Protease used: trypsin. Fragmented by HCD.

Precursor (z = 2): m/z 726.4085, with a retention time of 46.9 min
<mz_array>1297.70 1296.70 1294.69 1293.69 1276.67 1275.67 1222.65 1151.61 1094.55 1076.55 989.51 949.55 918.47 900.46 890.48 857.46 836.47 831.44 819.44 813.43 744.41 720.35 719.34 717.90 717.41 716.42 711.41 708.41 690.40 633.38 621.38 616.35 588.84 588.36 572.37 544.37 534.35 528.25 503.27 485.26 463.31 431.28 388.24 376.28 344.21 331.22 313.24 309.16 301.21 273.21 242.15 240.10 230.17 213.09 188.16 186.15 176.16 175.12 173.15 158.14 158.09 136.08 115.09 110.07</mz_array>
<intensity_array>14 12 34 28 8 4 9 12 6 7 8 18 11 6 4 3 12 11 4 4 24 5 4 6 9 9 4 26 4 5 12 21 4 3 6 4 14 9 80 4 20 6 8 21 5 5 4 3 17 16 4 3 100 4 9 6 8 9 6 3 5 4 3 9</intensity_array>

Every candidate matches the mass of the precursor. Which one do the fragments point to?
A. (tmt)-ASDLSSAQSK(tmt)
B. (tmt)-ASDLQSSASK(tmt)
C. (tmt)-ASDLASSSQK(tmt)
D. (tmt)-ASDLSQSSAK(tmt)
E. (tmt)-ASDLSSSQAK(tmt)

B, namely (tmt)-ASDLQSSASK(tmt). Totals of matched b and y ions: 11 for A, 17 for B, 9 for C, 13 for D and 9 for E.

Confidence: 0.99
Peak assignments: 376.28 is y1; 463.31 is y2; 534.35 is y3; 621.38 is y4; 708.41 is y5; 836.47 is y6; 949.55 is y7; 1151.61 is y9; 301.21 is b1; 388.24 is b2; 503.27 is b3; 616.35 is b4; 744.41 is b5; 831.44 is b6; 918.47 is b7; 989.51 is b8; 1076.55 is b9; 690.40 is y5-18; 819.44 is y6-17; 485.26 is b3-18; 813.43 is b6-18; 900.46 is b7-18; 273.21 is a1; 588.36 is a4; 716.42 is a5; 890.48 is a7; 717.41 is precursor-18^2; 717.90 is precursor-17^2; 242.15 is int(LQ); 230.17 is cleaved tag